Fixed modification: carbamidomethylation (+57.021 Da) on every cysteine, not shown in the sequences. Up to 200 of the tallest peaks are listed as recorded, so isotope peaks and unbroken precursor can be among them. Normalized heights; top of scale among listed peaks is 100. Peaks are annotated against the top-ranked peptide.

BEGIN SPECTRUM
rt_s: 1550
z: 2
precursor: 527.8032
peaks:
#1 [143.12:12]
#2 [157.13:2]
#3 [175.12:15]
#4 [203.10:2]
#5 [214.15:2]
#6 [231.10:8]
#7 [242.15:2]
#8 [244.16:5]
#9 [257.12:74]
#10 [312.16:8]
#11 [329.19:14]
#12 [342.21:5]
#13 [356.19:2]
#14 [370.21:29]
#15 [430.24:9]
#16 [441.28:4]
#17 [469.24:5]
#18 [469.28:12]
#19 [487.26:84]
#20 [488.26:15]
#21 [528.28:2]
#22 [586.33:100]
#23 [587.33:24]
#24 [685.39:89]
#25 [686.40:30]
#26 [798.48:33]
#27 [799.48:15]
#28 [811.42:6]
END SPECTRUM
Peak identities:
mz,ion
586.33,y6
685.39,y7
487.26,y5
257.12,b3
798.48,y8
686.40,y7 13C
370.21,b4
587.33,y6 13C
799.48,y8 13C
175.12,y1
488.26,y5 13C
329.19,y3
469.28,b5
430.24,y4
312.16,y3-NH3
342.21,a4
469.24,y5-H2O
441.28,a5
242.15,internal-QI
214.15,internal-QI-CO
Match: GAQIVVGTPGR, near certain
Molecular formula: C45H79N15O14 | Theoretical neutral mass: 1053.5931 Da | Cleavages seen: 7 of 10 | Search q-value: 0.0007

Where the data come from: The sample: organism: Homo sapiens; material: dental calculus (archaeological); extract: SP3 protein extraction, trypsin digest. The digesting enzyme was trypsin. Acquisition was done on Q Exactive.